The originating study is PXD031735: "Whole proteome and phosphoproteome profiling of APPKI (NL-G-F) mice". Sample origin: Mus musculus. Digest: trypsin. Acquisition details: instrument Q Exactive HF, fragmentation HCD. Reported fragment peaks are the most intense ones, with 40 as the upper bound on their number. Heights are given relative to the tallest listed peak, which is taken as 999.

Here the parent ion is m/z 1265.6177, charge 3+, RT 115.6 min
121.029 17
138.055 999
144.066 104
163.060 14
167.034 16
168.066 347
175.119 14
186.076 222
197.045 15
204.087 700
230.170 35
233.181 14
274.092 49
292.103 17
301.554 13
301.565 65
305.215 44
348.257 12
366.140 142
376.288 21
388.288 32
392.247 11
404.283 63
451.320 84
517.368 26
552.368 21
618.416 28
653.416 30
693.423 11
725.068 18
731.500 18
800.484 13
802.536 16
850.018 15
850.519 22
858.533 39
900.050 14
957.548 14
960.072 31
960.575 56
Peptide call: (+304.21)-VLTLANFTTK(+304.21) with an N-glycan of about 2077 Da, composition not settled, taking the precursor as the M+2 isotope peak
Estimated confidence: 0.90
Neutral mass: 3793.831 Da
Peak identities: 451.320 [y1] | 552.368 [y2] | 653.416 [y3] | 800.484 [y4] | 404.283 [b1] | 517.368 [b2] | 618.416 [b3] | 731.500 [b4] | 802.536 [b5] | 376.288 [a1] | 138.055 [oxonium HexNAc fragment] | 144.066 [oxonium HexNAc fragment] | 168.066 [oxonium HexNAc-2H2O] | 186.076 [oxonium HexNAc-H2O] | 204.087 [oxonium HexNAc] | 366.140 [oxonium HexHexNAc] | 858.533 [Y0²⁺] | 960.072 [Y1²⁺] | 305.215 [intact tag] | 960.575 [Y1²⁺ isotope]